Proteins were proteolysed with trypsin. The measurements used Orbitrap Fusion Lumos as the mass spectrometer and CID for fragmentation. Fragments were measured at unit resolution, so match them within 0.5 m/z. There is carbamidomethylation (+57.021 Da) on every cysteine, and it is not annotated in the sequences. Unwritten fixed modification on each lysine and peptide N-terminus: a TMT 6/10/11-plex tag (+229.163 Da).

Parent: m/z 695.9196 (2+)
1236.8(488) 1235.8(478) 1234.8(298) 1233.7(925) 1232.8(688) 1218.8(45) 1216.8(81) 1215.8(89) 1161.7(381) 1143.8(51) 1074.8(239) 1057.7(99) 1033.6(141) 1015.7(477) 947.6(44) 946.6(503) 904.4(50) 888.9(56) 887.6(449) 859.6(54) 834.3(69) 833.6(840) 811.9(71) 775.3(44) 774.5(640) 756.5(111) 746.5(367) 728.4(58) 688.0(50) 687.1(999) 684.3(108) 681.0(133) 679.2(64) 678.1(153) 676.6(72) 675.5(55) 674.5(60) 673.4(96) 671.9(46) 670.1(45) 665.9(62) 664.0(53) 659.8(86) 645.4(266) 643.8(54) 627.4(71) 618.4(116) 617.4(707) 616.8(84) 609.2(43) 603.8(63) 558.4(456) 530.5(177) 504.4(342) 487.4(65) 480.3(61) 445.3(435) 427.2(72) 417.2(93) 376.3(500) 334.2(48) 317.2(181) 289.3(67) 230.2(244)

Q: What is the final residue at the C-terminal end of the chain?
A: Lysine [K].

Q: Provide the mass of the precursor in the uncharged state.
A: It is 1389.825 Da, since (m/z − 1.00728) × 2 gives that value.

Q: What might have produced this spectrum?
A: SQLSELQK (very high)

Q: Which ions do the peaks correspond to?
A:
m/z 289.3: a1
m/z 317.2: b1
m/z 376.3: y1
m/z 417.2: a2 or y5++
m/z 427.2: b2-H2O
m/z 445.3: b2
m/z 487.4: y2-NH3
m/z 504.4: y2
m/z 530.5: a3
m/z 558.4: b3
m/z 617.4: y3
m/z 618.4: y3 isotope
m/z 627.4: b4-H2O
m/z 645.4: b4
m/z 687.1: parent-H2O++
m/z 728.4: y4-H2O
m/z 746.5: y4
m/z 756.5: b5-H2O
m/z 774.5: b5
m/z 775.3: b5 isotope
m/z 833.6: y5
m/z 859.6: a6
m/z 887.6: b6
m/z 946.6: y6
m/z 947.6: y6 isotope
m/z 1015.7: b7
m/z 1057.7: y7-NH3
m/z 1074.8: y7

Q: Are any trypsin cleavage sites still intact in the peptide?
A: None.